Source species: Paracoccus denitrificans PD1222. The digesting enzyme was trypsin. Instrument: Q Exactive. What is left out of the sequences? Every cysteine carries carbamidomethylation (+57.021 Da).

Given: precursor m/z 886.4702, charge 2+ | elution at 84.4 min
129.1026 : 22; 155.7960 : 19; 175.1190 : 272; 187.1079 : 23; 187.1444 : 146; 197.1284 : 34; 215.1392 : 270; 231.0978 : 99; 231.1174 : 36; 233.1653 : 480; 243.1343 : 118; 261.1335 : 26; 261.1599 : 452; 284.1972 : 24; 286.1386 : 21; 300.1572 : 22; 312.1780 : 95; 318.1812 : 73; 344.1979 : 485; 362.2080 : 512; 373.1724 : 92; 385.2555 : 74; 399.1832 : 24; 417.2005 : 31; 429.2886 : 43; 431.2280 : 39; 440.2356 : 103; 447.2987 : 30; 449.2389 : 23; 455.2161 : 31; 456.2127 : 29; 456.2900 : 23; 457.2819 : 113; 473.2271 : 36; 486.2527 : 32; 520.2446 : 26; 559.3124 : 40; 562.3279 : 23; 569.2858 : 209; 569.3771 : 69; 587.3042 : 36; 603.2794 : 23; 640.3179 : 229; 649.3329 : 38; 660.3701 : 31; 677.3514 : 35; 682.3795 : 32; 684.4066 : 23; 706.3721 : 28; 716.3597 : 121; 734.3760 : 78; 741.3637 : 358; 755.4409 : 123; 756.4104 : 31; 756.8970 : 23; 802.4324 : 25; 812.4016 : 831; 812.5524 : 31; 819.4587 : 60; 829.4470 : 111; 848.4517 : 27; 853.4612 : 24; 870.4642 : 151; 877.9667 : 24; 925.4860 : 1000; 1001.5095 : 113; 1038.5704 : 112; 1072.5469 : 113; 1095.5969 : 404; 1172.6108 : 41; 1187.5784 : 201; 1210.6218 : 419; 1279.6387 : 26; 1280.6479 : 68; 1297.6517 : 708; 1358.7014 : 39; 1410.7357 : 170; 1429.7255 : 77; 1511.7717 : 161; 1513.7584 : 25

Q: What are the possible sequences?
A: FLTLSDGIIATAEQHR
Probability correct: 99%

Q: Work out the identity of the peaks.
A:
175.1190 → y1
187.1444 → internal LT-CO
197.1284 → internal LT-H2O
215.1392 → internal LT
233.1653 → a2
261.1599 → b2
284.1972 → internal GII
286.1386 → internal DGI
312.1780 → y2
344.1979 → b3-H2O
362.2080 → b3
373.1724 → internal LSDG
417.2005 → internal TLSD
440.2356 → y3
457.2819 → b4-H2O
562.3279 → b5
569.2858 → y4
640.3179 → y5
649.3329 → y12^2
677.3514 → b6
716.3597 → b7-H2O
734.3760 → b7
741.3637 → y6
812.4016 → y7
829.4470 → b8-H2O
877.9667 → prec-NH3^2
925.4860 → y8
1038.5704 → y9
1095.5969 → y10
1210.6218 → y11
1279.6387 → y12-H2O
1297.6517 → y12
1410.7357 → y13
1511.7717 → y14

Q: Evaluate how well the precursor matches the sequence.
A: Compared with the calculated m/z (886.4705), the error amounts to -0.3 ppm.